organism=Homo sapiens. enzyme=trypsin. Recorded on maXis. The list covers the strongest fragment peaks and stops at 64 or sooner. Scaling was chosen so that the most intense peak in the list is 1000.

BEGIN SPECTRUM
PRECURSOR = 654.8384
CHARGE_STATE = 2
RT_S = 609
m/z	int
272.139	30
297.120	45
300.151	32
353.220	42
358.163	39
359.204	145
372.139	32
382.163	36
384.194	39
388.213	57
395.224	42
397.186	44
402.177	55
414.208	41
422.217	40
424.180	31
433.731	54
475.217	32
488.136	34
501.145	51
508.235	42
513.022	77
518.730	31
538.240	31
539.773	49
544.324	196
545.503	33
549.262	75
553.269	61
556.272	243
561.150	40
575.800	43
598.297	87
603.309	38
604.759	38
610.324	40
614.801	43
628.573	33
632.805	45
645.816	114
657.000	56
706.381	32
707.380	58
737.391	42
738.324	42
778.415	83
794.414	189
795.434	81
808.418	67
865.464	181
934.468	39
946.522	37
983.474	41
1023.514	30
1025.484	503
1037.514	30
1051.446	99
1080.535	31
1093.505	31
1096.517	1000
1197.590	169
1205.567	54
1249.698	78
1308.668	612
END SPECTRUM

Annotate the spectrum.
359.204 (y3+ +PSR); 544.324 (y4+ +K[Carbamidomethyl]); 707.380 (y5+ +Y); 794.414 (y6+ +S); 865.464 (y7+ +A); 1025.484 (y8+ +C[Carbamidomethyl]); 1096.517 (y9+ +A); 598.297 (y10++ +V); 1308.668 (parent+); 402.177 (int(VAC[Carbamidomethyl]A))

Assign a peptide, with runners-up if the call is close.
  IVAC[Carbamidomethyl]ASYK[Carbamidomethyl]PSR (confidence 90%)